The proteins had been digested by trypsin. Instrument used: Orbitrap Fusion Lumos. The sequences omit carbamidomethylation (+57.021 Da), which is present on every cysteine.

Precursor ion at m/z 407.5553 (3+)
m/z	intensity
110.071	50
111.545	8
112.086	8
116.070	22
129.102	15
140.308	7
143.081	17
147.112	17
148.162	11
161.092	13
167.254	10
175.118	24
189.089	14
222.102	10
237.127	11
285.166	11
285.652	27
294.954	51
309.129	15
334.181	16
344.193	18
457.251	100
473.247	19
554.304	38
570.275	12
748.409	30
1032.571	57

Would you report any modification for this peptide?
No modifications to list.

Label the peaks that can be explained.
y1 +R = 175.118, y4 +PQG = 457.251, y5 +P = 554.304, y7 +PP = 748.409, y9 +QR = 1032.571, b2 +ST = 189.089, b4 +QR = 473.247, b4(2+) = 237.127, b5(2+) +P = 285.652, b6(2+) +P = 334.181, a2 = 161.092, internal QR = 285.166, Imm-R-17 = 112.086

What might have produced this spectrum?
STQRPPPPQGR
Conf.: 99%